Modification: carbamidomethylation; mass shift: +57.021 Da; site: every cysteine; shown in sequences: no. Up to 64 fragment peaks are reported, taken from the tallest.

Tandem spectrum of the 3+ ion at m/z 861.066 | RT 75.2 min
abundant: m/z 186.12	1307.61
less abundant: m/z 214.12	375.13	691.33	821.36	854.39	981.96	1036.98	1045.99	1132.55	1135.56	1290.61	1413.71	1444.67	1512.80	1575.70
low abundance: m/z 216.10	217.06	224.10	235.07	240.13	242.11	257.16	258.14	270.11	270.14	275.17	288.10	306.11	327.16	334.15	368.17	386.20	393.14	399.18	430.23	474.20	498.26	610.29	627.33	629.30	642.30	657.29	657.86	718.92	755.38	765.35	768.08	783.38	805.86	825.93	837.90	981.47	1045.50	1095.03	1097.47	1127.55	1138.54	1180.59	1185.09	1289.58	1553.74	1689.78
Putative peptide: SAM(ox)SVQSSLVMHPINEYGTEEQK (0.98)
Modified residues: oxidation on M3; Monoisotopic mass: 2580.1836 Da; Bonds covered: 12 of 22; Precursor neutral mass: 2580.176 Da; Order not fixed by the main ion series: S1-M3, S7-L9, P13-I14, N15-E16, G18-E21, Q22-K23
Assignments: {"216.10": "int(QS)", "217.06": "int(M(ox)S-H2O)", "235.07": "int(M(ox)S)", "242.11": "b3-CH4SO", "257.16": "y2-H2O", "258.14": "y2-NH3", "275.17": "y2", "288.10": "b3-H2O", "306.11": "b3", "334.15": "int(M(ox)SV)", "368.17": "int(VMH)", "375.13": "b4-H2O", "386.20": "y3-H2O", "393.14": "b4", "474.20": "b5-H2O", "691.33": "y6", "837.90": "y14++", "854.39": "y7", "981.47": "y17++", "1036.98": "y18-NH3++", "1045.50": "y18++", "1045.99": "y18++ M+1", "1095.03": "y19++", "1097.47": "y9", "1138.54": "y20++", "1307.61": "y11", "1444.67": "y12", "1575.70": "y13"}

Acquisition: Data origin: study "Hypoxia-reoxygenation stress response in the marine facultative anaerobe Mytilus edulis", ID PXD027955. The sample under study is from Mytilus edulis. Recorded for this sample: material: digestive gland mitochondria; extract: phosphoprotein enrichment; treatment: normoxic control. Cleaved with trypsin. The peptides were measured on Q Exactive.